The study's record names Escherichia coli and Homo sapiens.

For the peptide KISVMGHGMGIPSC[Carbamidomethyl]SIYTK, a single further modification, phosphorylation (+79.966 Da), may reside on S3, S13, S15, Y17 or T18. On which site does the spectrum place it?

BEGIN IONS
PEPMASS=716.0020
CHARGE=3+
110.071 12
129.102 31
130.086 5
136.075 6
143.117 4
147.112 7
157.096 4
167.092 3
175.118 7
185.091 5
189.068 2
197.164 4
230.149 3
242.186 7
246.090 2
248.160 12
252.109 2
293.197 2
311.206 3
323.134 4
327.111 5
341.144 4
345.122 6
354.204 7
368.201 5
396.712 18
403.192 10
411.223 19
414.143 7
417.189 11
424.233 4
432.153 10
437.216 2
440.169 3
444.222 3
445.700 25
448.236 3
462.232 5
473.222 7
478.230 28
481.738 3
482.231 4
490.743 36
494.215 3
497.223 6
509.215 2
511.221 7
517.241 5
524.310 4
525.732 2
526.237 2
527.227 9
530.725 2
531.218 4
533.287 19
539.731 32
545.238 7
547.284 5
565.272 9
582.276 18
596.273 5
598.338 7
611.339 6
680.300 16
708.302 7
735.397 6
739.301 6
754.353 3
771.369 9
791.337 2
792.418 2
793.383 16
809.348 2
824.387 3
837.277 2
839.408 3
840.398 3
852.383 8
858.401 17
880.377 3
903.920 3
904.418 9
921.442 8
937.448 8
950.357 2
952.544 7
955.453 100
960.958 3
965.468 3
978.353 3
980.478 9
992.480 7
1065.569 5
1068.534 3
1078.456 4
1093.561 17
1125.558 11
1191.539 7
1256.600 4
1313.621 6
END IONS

The site turns out to be S3: KIS[Phospho]VMGHGMGIPSC[Carbamidomethyl]SIYTK. The ion evidence from y8(2+) at 478.230, b10(2+) at 539.731 and y8 at 955.453 matches a modified S3 and not a modification on S13. S3 fits y8(2+) at 478.230, b10(2+) at 539.731 and y8 at 955.453; the alternative, S15, fails to. Ion evidence (y8(2+) at 478.230, b10(2+) at 539.731 and y8 at 955.453) fits S3, not Y17.

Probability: 99%
Ion assignments: 110.07 imm. H, 129.10 y1-H2O, 130.09 y1-NH3, 136.08 imm. Y, 147.11 y1, 157.10 internal PS-CO, 185.09 internal PS, 189.07 internal MG, 230.15 y2-H2O, 242.19 b2, 246.09 internal GMG, 248.16 y2, 252.11 internal GHG, 311.21 b3-H3PO4, 327.11 internal PSC[Carbamidomethyl]-H2O, 345.12 internal PSC[Carbamidomethyl], 368.20 b7-H3PO4(2+), 396.71 b8-H3PO4(2+), 411.22 y3, 417.19 b7(2+), 432.15 internal PSC[Carbamidomethyl]S, 445.70 b8(2+), 462.23 b9-H3PO4(2+), 478.23 y8(2+), 490.74 b10-H3PO4(2+), 511.22 b9(2+), 524.31 y4, 530.73 b10-H2O(2+), 531.22 b10-NH3(2+), 539.73 b10(2+), 545.24 internal PSC[Carbamidomethyl]SI, 547.28 b11-H3PO4(2+), 596.27 b11(2+), 598.34 b6-H3PO4, 611.34 y5, 708.30 internal PSC[Carbamidomethyl]SIY, 735.40 b7-H3PO4, 754.35 y14(2+), 771.37 y6, 792.42 b8-H3PO4, 858.40 y7, 903.92 y17-H3PO4(2+), 937.45 y8-H2O, 955.45 y8, 980.48 b10-H3PO4, 1068.53 y9, 1078.46 b10, 1093.56 b11-H3PO4, 1125.56 y10, 1191.54 b11, 1256.60 y11, 1313.62 y12